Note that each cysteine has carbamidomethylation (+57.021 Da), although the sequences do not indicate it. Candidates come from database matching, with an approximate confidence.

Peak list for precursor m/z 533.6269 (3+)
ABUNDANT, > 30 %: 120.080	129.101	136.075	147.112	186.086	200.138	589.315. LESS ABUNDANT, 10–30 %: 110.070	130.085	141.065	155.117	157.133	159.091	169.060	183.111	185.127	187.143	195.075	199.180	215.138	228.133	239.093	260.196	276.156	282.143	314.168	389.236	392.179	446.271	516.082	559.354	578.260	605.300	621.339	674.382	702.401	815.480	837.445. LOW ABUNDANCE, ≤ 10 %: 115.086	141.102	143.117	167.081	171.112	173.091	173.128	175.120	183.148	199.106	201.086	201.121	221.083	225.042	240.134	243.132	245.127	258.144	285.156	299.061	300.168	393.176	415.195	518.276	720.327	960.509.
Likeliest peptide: ANVEPTTALIAELEK, probability 99%
Elemental formula: C70H119N17O25 | Theoretical neutral mass: 1597.8563 Da | Share of listed intensity explained: 28% | Backbone bonds with an ion: 9 of 14 | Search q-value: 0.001 | Precursor neutral mass: 1597.859 Da | Order not fixed by the main ion series: A1-N2, E4-A8
Annotation: 129.101: y1-H2O, 130.085: y1-NH3, 147.112: y1, 169.060: b2-NH3, 186.086: b2, 258.144: y2-H2O, 276.156: y2, 285.156: b3, 314.168: internal-IAE, 389.236: y3, 518.276: y4, 589.315: y5, 702.401: y6, 815.480: y7

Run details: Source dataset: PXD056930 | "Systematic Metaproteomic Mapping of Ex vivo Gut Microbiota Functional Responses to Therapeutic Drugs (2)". Sample details: organism: human gut metagenome; material: feces (ex vivo cultured gut microbiota). The sample was digested using trypsin. Instrument: Orbitrap Exploris 480, HCD.